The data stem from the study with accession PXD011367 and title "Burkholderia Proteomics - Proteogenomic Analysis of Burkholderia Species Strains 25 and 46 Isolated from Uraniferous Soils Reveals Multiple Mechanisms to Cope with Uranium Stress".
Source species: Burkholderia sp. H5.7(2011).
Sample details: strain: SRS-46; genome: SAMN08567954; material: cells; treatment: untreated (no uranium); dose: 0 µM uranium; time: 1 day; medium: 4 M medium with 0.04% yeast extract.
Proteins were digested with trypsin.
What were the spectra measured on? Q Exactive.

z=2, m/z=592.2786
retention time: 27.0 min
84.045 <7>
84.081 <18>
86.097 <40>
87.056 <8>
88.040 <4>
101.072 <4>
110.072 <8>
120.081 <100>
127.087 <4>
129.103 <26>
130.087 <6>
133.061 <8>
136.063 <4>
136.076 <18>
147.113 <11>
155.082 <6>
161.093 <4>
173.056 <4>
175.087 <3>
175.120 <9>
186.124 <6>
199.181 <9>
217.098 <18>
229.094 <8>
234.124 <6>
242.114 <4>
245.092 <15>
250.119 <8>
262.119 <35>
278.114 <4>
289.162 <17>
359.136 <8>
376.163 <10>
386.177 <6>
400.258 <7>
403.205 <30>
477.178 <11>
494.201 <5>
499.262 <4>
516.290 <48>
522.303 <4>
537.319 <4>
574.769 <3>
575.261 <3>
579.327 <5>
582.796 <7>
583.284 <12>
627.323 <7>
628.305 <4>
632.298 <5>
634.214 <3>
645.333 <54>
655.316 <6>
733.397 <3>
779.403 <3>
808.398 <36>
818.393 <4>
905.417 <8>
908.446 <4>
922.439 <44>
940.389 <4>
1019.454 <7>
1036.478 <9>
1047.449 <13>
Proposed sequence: unidentified
Neutral mass: 1182.543 Da